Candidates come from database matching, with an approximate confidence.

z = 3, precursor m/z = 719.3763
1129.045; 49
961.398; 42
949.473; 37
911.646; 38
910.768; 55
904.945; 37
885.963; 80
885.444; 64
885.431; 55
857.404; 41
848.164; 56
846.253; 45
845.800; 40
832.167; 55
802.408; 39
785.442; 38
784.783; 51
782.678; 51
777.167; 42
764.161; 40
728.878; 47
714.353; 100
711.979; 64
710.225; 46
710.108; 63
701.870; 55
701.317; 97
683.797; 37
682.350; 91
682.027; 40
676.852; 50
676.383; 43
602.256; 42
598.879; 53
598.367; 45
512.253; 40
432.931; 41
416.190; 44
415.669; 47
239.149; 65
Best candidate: RSGDLGDMEPLKGAPLMQKI 0.60
Measured neutral mass: 2155.107 Da
Assigned peaks:
b4 416.190
y11++ 598.367
b7 701.317
b14++ 714.353
b9 961.398

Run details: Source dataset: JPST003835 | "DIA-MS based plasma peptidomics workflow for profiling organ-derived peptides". The sample derives from Mus musculus. Sample conditions: material: kidney; extract: endogenous peptide extract. The experiment did not involve protease digestion of the sample. Instrument of acquisition: timsTOF HT.